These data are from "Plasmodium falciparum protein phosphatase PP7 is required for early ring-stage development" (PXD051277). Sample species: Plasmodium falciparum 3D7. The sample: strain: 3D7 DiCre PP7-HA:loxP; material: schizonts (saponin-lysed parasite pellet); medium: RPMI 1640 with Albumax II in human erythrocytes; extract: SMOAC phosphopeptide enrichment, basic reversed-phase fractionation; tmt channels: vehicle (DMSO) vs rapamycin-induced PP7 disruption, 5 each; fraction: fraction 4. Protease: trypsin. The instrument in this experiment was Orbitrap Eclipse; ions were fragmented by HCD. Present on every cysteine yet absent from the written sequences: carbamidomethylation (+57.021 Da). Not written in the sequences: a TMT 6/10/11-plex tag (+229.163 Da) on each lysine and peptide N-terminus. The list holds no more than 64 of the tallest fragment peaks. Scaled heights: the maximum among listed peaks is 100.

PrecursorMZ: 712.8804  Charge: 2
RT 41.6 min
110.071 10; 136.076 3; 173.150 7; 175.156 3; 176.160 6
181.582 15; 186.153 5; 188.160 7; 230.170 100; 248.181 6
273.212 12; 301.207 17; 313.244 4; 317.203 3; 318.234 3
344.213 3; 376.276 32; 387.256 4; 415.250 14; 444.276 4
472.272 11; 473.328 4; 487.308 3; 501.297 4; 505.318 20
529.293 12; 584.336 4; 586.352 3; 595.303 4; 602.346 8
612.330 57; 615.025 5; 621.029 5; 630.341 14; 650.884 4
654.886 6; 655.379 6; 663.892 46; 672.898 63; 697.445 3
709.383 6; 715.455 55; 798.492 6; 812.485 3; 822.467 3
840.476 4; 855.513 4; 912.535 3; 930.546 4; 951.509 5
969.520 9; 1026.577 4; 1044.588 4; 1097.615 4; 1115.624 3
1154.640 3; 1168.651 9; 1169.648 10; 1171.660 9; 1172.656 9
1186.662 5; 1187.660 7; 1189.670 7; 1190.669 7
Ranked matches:
* ANGGT(ph)PIEK (99%)
PTMs: phosphorylation on T5
Molecular formula: C53[13C]8H104N13[15N]2O21P
Theoretical neutral mass: 1423.7478 Da
Precursor error: -1.1 ppm
Backbone bonds with an ion: 7 of 8
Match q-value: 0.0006
Protein match: 60S ribosomal protein L13 (PF3D7_0814000, Q8IAX6)
Location: 44-52
Measured neutral mass: 1423.746 Da
Order taken from the database: P6-I7
Explained peaks: [(230.170, "whole tag"), (273.212, "a1"), (301.207, "b1"), (376.276, "y1"), (387.256, "a2"), (415.250, "b2"), (444.276, "a3"), (472.272, "b3"), (487.308, "y2-H2O"), (501.297, "a4"), (505.318, "y2"), (529.293, "b4"), (612.330, "b5-H3PO4"), (663.892, "precursor-H3PO4++"), (697.445, "y4-H2O"), (709.383, "b6-H3PO4"), (715.455, "y4"), (798.492, "y5-H3PO4"), (822.467, "b7-H3PO4"), (855.513, "y6-H3PO4"), (912.535, "y7-H3PO4"), (951.509, "b8-H3PO4"), (1026.577, "y8-H3PO4")]